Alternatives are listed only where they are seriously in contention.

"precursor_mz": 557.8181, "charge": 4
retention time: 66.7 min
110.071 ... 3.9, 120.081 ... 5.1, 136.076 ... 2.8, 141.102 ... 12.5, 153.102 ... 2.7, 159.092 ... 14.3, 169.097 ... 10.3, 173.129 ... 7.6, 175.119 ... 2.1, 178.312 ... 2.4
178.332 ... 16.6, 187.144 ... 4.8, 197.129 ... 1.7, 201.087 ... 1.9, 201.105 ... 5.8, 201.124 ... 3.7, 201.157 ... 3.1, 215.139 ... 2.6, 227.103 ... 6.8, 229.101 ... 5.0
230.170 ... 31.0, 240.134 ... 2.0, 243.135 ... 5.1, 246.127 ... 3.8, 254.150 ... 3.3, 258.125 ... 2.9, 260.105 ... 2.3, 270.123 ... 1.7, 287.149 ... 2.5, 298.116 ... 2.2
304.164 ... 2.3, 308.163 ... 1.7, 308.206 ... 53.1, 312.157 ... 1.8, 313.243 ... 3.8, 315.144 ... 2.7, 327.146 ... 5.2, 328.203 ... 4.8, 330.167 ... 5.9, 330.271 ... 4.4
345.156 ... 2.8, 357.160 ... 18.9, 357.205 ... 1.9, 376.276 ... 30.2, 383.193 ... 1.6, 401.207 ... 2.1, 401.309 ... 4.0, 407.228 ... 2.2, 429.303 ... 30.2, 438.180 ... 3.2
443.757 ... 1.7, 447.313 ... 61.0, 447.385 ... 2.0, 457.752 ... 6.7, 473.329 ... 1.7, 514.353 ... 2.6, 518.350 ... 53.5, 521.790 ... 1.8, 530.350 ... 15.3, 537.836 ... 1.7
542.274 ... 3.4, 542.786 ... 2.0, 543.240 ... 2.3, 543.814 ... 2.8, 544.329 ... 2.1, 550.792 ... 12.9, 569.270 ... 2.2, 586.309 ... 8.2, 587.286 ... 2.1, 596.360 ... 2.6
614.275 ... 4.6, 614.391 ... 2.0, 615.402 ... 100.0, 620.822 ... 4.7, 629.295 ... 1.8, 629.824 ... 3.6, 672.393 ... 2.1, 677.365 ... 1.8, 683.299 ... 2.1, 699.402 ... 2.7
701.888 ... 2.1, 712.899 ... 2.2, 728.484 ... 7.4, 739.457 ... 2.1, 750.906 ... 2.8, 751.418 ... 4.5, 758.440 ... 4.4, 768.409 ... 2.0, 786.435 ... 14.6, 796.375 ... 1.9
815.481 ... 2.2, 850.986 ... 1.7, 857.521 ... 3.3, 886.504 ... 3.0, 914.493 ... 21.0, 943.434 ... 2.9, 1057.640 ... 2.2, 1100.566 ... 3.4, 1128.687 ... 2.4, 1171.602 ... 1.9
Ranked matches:
* K(+229.16)AEPMQWASLELPAAK(+229.16) - 0.95
PTMs: a TMT 6/10/11-plex tag on K1 and a TMT 6/10/11-plex tag on K16
Calculated monoisotopic mass: 2227.2441 Da
Precursor error: -0.3 ppm
From protein: Cysteine and histidine-rich domain-containing protein 1 (CHORDC1, Q9UHD1)
Organism: Homo sapiens
Neutral mass: 2227.243 Da
Stretches of unproven order: K1-A2, E3-P4
Peak labels: 141.102: internal-PA-CO; 159.092: immonium W; 169.097: internal-PA; 173.129: internal-SL-CO; 201.087: internal-AE; 201.105: internal-PM-CO; 201.124: internal-SL; 215.139: internal-LE-CO; 227.103: internal-EP; 229.101: internal-PM; 230.170: tag ion; 240.134: internal-PAA; 243.135: internal-LE; 258.125: internal-WA; 260.105: internal-MQ; 287.149: internal-QW-CO; 308.206: y4++; 312.157: internal-SLE-H2O; 315.144: internal-QW; 327.146: internal-WAS-H2O; 328.203: b4++; 330.167: internal-SLE; 330.271: a1; 345.156: internal-WAS; 357.160: internal-PMQ; 376.276: y1; 401.309: a2; 429.303: b2; 447.313: y2; 457.752: b6++; 518.350: y3; 530.350: a3; 542.274: b7-NH3++; 543.240: internal-PMQW; 550.792: b7++; 586.309: b8++; 614.275: internal-PMQWA; 615.402: y4; 620.822: b9-H2O++; 629.824: b9++; 677.365: b10-H2O++; 712.899: y11-H2O++; 728.484: y5; 758.440: a5; 786.435: b5; 857.521: y6; 886.504: a6; 914.493: b6; 1057.640: y8; 1100.566: b7; 1128.687: y9; 1171.602: b8

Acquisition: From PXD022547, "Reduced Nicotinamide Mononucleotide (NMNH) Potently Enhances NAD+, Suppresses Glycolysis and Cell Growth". Source species: Homo sapiens. Conditions of this sample: material: cultured cells. The sample was digested using trypsin. Spectra were recorded on Orbitrap Fusion Lumos using HCD fragmentation.